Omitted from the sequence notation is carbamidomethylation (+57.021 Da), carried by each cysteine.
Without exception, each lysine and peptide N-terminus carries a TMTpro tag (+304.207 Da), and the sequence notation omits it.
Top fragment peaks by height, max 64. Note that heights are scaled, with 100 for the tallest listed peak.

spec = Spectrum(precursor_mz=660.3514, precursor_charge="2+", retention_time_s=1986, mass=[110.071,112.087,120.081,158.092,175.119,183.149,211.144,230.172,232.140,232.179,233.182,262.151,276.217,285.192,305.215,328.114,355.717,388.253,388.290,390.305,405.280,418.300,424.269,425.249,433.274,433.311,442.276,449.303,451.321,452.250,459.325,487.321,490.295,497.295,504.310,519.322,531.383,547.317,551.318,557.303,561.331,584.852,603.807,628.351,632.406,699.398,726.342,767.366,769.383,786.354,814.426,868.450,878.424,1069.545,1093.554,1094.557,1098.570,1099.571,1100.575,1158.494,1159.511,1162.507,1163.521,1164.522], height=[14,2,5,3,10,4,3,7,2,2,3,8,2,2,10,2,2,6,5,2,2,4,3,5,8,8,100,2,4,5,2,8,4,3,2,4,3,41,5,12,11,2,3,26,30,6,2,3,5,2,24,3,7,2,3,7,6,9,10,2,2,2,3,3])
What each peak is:
175.12,y1
232.14,y2
442.28,y4
557.30,y5
769.38,y7
868.45,y8
452.25,b1
551.32,b2
878.42,b5
158.09,y1-NH3
424.27,y4-H2O
425.25,y4-NH3
487.32,b2-CH4SO
699.40,b4-CH4SO
814.43,b5-CH4SO
628.35,precursor-CH4SO 2+
328.11,int(PDD)
112.09,immonium R-NH3
305.22,tag ion
Shortlist:
#1 M(ox)VPDDPLGR: 99%
Elemental formula: C50[13C]7H95N13[15N]2O18S
Error: +0.5 ppm
Matched intensity: 49%
Cleavages seen: 6 of 8
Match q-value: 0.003
Neutral mass: 1318.688 Da
Termini: one end was not made by the enzyme

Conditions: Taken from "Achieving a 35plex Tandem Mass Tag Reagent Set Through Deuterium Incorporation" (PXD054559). The sample was obtained from Homo sapiens. Sample details: material: cells. Proteins were subjected to digestion with trypsin. Ion dissociation was performed by HCD.